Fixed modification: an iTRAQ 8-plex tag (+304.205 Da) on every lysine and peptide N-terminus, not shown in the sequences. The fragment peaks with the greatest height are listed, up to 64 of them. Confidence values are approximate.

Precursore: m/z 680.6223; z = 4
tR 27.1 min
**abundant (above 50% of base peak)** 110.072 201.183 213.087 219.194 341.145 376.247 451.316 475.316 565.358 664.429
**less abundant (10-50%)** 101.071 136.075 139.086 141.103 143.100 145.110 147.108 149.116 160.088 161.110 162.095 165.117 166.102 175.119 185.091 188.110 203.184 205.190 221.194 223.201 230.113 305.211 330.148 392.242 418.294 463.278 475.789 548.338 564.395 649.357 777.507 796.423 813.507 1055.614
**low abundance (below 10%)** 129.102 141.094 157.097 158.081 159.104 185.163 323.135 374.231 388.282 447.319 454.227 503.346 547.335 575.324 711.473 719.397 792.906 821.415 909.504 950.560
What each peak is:
101.071 Imm-Q
110.072 Imm-H
305.211 whole tag
341.145 internal-PDQ
376.247 b1
447.319 a2
451.316 y1
454.227 internal-PDQL
475.316 b2
475.789 b7++
548.338 y2-NH3
565.358 y2
575.324 internal-PLAGHV
664.429 y3
719.397 b12-H2O++
777.507 y4
792.906 b13-H2O++
813.507 b6
950.560 b7
Possible sequences:
* AVPLAGHVGFDSM[Oxidation]PDQLVNK (90%)
PTMs: oxidation on M13
Monoisotopic mass: 2718.4624 Da
Error: -0.9 ppm
Share of listed intensity explained: 41%
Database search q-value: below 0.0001

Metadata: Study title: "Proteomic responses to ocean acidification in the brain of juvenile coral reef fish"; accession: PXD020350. The sample was obtained from Acanthochromis polyacanthus. Sample details: material: whole brain; time: juvenile, 5 weeks old; extract: protein, tryptic peptides, SCX fractionated; mixed channels: control and elevated CO2 (short-term, long-term, inter-generational) for sensitive and tolerant parental phenotypes. Enzyme: trypsin. MS/MS acquired on Q Exactive HF.